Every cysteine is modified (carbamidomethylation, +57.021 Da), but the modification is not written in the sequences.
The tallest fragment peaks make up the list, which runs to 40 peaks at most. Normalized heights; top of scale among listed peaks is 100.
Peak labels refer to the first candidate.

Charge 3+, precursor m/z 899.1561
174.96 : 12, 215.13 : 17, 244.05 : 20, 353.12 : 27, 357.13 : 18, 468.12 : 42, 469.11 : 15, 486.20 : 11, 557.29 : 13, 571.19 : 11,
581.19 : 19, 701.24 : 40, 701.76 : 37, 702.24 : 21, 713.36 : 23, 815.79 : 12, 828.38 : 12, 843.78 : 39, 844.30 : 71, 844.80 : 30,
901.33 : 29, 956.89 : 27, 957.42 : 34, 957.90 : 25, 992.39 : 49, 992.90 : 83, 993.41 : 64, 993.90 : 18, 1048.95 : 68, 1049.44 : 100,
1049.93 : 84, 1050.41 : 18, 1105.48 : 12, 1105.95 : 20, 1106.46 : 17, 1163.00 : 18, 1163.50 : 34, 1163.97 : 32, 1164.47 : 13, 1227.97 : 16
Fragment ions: 174.96 y1; 215.13 a2; 353.12 b3-H2O; 357.13 y6^2 or b6^2; 468.12 y12^3 or b4-H2O; 486.20 b4; 557.29 y5; 581.19 b5-H2O; 701.24 y12^2; 713.36 y6; 815.79 y14^2; 828.38 y7; 844.30 y15^2; 957.42 y17^2; 992.90 y18^2; 1049.44 y19^2; 1105.95 y20^2; 1163.50 y21^2
Match: ELQDIIAILGLDELSEDDRLVVAR 99%
Elemental formula: C117H199N31O41 | Cleavages seen: 12 of 23 | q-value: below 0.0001 | Species: Trichodesmium erythraeum | Observed mass: 2694.446 Da | Residues whose order the peaks leave open: E1-Q3, L11-D12, E13-D17, L20-A23

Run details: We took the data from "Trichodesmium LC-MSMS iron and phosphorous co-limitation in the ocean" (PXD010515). Sample from Trichodesmium erythraeum IMS101. Sample conditions: strain: IMS101. Digestion protease: trypsin. MS/MS acquired on Orbitrap Fusion. Fragment m/z values are accurate only to about 0.5.